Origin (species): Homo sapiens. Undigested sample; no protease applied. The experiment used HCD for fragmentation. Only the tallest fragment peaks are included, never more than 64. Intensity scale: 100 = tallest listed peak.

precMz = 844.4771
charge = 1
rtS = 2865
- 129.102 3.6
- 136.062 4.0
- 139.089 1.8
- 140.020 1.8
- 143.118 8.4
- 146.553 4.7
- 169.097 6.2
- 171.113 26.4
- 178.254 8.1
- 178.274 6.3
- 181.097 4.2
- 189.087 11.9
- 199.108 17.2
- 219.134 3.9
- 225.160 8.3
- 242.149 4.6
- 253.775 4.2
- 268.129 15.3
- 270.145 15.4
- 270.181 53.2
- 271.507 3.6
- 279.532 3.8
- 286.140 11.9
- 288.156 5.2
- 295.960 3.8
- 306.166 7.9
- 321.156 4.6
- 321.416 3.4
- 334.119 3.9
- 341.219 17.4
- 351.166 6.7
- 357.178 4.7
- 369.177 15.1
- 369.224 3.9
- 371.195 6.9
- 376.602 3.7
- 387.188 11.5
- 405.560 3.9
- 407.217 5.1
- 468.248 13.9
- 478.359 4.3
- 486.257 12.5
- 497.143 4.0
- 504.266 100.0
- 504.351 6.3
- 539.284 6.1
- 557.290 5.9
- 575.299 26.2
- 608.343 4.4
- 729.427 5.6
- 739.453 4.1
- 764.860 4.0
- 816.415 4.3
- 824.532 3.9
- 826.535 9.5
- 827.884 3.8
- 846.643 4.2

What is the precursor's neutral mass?
That works out to 843.470 Da: (m/z − 1.00728) × 1.

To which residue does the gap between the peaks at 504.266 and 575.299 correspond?
A difference of 71.033 is observed; it matches alanine (A), residue mass 71.037.

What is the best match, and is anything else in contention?
AVVAPTSTV, almost certain

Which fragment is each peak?
504.266 y5, 270.181 b3, 171.113 b2, 575.299 y6, 341.219 b4, 199.108 PT internal, 270.145 APT internal, 268.129 PTS-H2O internal, 486.257 y5-H2O, 286.140 PTS internal, 189.087 TS internal, 387.188 PTST internal, 143.118 a2, 306.166 y3, 169.097 AP internal, 557.290 y6-H2O, 288.156 y3-H2O, 407.217 y4, 357.178 APTS internal, 608.343 b7-H2O, 181.097 PT-H2O internal, 219.134 y2

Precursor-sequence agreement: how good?
That is an error of -0.4 ppm, since the calculated m/z is 844.4775.

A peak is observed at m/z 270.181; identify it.
The peak at m/z 270.181 is the ion b3, which here means the first 3 residues (AVV), charge 1+.

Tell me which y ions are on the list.
y2, y3, y4, y5 and y6.

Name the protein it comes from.
Myc-associated zinc finger protein (MAZ, P56270), residues 163 to 171.